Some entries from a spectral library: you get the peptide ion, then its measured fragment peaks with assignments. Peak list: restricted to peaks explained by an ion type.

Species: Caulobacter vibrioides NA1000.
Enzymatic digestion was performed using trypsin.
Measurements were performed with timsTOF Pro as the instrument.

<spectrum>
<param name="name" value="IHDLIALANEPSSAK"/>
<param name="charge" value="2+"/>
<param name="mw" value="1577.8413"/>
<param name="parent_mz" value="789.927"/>
<mz>251.1482 253.0944 348.1692 366.1758 428.2122 479.2609 489.2649 564.3497 592.3428 618.3010 663.3879 715.3282 716.8708 724.8787 732.3569 776.4548 780.9249 803.3909 819.5011 847.5081 916.4656 969.5178 970.4800 987.5035 1082.5778 1090.5914 1100.5950 1328.7030 1465.7599 1578.8458</mz>
<h>3 3 8 33 2 38 8 3 35 3 13 2 3 7 19 6 3 16 4 5 5 2 5 28 2 6 8 3 13 100</h>
<annotation>"b2" "internal HD" "b3-H2O" "b3" "internal LANE" "b4" "y5" "a5" "b5" "y6" "b6" "y7-NH3" "b14++" "y14-NH3++" "y7" "b7" "precursor-H2O++" "y8" "a8" "b8" "y9" "y10-H2O" "y10-NH3" "y10" "y11-H2O" "b10" "y11" "y13" "y14" "precursor"</annotation>
</spectrum>
Reliability: 99%